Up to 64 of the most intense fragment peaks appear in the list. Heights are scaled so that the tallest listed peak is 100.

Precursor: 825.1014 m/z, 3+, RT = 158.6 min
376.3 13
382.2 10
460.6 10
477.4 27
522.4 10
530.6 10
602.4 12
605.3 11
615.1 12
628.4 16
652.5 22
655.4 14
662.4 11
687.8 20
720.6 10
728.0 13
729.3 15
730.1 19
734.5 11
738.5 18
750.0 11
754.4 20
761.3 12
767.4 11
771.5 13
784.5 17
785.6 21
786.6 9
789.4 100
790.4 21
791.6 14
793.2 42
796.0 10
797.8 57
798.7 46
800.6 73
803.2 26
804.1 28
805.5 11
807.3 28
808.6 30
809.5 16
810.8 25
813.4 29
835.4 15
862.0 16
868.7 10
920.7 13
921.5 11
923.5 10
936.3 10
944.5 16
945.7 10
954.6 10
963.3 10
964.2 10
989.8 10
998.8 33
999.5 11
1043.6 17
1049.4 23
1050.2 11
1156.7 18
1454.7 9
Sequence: [TMT6plex]-TIQDGTVVLM[Oxidation]ATYDDGATK[TMT6plex]
Confidence in the match: 90%
Modified residues: a TMT 6/10/11-plex tag on the N-terminus, oxidation on M10 and a TMT 6/10/11-plex tag on K19
Chemical formula: C101[13C]8H179N23[15N]2O37S
Mass error: +0.0 ppm
Bonds covered: 11 of 18
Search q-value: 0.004
Protein: Protein FAM3C (Fam3c, Q91VU0)
Observed mass: 2472.282 Da
Fragment annotation: 376.3 = y1, 477.4 = y2, 605.3 = y4, 652.5 = b10^2, 687.8 = b11^2, 720.6 = y5, 738.5 = b12^2, 835.4 = y6, 868.7 = b14-18^2, 944.5 = b7, 954.6 = b16-18^2, 998.8 = b17^2 or y7, 1043.6 = b8, 1156.7 = b9

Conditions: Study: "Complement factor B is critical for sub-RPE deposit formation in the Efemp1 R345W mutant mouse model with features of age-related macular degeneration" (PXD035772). This one is from Mus musculus. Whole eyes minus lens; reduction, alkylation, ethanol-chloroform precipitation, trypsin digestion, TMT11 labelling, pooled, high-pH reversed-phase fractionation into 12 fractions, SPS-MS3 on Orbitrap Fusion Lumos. Peptides were produced with trypsin as the protease. Instrument = Orbitrap Fusion Lumos; fragmentation = CID. Fragments were measured at unit resolution, so match them within 0.5 m/z.